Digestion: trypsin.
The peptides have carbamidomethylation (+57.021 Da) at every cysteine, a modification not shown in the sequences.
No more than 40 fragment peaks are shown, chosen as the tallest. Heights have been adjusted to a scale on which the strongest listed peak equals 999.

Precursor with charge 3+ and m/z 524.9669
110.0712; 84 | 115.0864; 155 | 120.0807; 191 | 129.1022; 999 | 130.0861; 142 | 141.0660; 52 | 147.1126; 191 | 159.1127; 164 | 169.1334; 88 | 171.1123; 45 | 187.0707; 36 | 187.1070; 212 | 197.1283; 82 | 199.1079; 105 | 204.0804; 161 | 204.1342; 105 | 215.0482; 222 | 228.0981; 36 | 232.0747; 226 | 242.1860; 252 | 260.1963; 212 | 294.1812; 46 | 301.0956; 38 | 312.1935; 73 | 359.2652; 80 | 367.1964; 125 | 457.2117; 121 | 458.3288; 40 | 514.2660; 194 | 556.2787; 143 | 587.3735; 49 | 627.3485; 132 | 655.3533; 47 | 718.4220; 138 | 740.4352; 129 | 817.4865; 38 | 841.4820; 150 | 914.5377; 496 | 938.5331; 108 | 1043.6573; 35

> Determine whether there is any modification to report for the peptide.
None to report.

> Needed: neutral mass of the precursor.
Mass (neutral) 1571.879 Da, computed as (m/z − 1.00728) × 3.

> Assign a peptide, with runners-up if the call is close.
ACSVLKPVMEVVLK [very high]

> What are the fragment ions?
129.1022 [y_1-H2O], 914.5377 [y_8], 242.1860 [y_2-H2O], 232.0747 [b_2], 260.1963 [y_2], 147.1126 [y_1], 204.0804 [a_2], 556.2787 [int(PVMEV)], 130.0861 [y_1-NH3], 718.4220 [y_6], 457.2117 [int(PVME)], 359.2652 [y_3], 587.3735 [y_5], 458.3288 [y_4], 817.4865 [y_7], 301.0956 [b_3-H2O]